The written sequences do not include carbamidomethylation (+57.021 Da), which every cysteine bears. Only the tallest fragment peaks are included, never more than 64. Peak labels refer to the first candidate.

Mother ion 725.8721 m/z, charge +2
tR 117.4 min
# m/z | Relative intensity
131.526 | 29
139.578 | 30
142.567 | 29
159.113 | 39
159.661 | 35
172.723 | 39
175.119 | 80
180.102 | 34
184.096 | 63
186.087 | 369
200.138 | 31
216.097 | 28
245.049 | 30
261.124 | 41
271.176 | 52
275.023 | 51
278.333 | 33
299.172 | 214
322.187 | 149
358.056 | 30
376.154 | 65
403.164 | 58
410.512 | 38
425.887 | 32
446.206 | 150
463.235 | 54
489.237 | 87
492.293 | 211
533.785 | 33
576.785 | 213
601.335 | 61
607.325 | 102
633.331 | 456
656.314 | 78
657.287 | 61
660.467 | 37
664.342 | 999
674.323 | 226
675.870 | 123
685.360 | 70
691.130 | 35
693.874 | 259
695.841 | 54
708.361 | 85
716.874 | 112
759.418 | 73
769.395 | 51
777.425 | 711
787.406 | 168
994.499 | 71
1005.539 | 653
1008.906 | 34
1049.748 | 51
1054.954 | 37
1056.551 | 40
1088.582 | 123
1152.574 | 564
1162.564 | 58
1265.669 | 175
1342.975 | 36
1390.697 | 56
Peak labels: y1 = 175.119, b2 = 186.087, a3 = 271.176, b3 = 299.172, y2 = 322.187, int. M(ox)K(succ) = 376.154, b4 = 446.206, int. IM(ox)K(succ) = 489.237, y4 = 492.293, y9++ = 576.785, y10-CH4SO++ = 601.335, y5 = 607.325, y10++ = 633.331, b5-H2O = 656.314, b5-NH3 = 657.287, y6 = 664.342, b5 = 674.323, p-CH4SO++ = 693.874, p-H2O++ = 716.874, y7-H2O = 759.418, b6-H2O = 769.395, y7 = 777.425, b6 = 787.406, y8 = 1005.539, y9 = 1152.574, y10 = 1265.669
Top hit: ANIM(ox)K(succ)LGDGLFR
Estimated probability: 99%
Precursor error: +0.7 ppm | Cleavages seen: 9 of 11 | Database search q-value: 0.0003 | Source protein: Isocitrate dehydrogenase [NAD] subunit 1, mitochondrial (IDH1, P28834) | Location: 195-206 | Organism: Saccharomyces cerevisiae | Neutral mass: 1449.730 Da | Stretches of unproven order: A1-N2, G9-L10

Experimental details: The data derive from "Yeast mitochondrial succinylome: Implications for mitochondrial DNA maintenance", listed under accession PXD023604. Species sampled: Saccharomyces cerevisiae. The study maps lysine succinylation of proteins in purified mitochondria of Saccharomyces cerevisiae. Mitoplasts from wild type and an LSC1 deletion strain (succinyl-CoA ligase subunit) were analysed in biological triplicates, with anti-succinyllysine enrichment and a protein background aliquot. Experimental condition: material: mitochondria (mitoplasts); genotype: wild type; extract: anti-succinyllysine enrichment. The peptides result from digestion with trypsin. Acquired on LTQ Orbitrap Elite with HCD.